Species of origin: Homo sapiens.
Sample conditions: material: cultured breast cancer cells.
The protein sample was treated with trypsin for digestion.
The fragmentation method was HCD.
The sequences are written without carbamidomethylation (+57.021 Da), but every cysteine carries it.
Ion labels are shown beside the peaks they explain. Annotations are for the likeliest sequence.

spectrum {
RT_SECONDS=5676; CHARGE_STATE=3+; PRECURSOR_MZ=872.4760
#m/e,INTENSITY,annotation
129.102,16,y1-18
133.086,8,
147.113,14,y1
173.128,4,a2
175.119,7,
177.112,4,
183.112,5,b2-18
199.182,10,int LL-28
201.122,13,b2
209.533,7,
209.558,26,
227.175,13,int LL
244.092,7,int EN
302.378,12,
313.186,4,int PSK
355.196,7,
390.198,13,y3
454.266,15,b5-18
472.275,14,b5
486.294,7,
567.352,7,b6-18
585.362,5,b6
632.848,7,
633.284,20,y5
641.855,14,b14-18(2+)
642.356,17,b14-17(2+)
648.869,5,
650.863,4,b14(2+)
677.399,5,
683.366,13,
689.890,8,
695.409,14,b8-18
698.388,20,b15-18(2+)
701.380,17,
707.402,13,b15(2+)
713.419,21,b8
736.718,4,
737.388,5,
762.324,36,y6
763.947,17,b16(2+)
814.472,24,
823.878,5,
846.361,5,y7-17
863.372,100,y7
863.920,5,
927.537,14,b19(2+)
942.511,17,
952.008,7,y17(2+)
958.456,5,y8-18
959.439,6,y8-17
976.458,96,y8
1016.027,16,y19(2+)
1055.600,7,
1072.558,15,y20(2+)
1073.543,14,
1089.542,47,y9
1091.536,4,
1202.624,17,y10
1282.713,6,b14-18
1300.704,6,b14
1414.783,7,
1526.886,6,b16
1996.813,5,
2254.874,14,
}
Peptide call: VTASLLGAPSKTSSLLILTENENEK
Estimated confidence: confident
Other contenders: none in contention
PTMs: none
Chemical formula: C113H195N29O41
Mass error: -0.1 ppm
Precursor neutral mass: 2614.406 Da
Order not shown by the fragments: V1-T2, A3-L5, G7-A8, P9-S14, N21-E22, N23-E24